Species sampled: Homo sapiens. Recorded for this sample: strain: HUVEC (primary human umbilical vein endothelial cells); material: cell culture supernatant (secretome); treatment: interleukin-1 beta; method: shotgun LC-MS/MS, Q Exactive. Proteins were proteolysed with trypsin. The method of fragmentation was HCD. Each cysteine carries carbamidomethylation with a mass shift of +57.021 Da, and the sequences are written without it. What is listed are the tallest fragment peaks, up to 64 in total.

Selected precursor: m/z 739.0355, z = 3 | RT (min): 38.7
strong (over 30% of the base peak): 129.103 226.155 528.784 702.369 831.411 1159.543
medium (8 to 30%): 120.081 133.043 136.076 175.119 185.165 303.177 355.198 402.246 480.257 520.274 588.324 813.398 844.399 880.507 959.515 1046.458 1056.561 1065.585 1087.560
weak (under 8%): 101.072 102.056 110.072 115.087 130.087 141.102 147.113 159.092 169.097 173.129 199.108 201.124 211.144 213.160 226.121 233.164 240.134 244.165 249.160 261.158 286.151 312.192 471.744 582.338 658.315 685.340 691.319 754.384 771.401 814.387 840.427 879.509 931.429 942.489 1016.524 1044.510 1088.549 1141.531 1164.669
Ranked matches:
1. LSDGRELCLDPKENWVQR | almost certain
PTMs: only the fixed ones | Elemental formula: C94H151N29O31S | Theoretical neutral mass: 2214.0852 Da | Precursor error: -0.2 ppm | Explained intensity: 66% | Protein: Interleukin-8 (CXCL8, P10145) | Position in protein: 70-87 | Taxon: Homo sapiens | Precursor neutral mass: 2214.085 Da
Fragment annotation: 101.072 = immonium Q | 102.056 = immonium E | 133.043 = immonium C(cam) | 159.092 = immonium W | 173.129 = a2 | 175.119 = y1 | 201.124 = b2 | 226.155 = internal PK | 286.151 = y2-17 | 303.177 = y2 | 355.198 = internal PKE | 402.246 = y3 | 471.744 = y7-17^2+ | 480.257 = y7^2+ | 520.274 = y8-17^2+ | 528.784 = y8^2+ | 588.324 = y4 | 658.315 = b6 | 685.340 = y5-17 | 702.369 = y5 | 754.384 = internal PKENWV | 771.401 = b7 | 813.398 = y6-18 | 814.387 = b14^2+ | 831.411 = y6 | 931.429 = b8 | 942.489 = y7-17 | 959.515 = y7 | 1016.524 = a9 | 1044.510 = b9 | 1056.561 = y8 | 1141.531 = b10-18 | 1159.543 = b10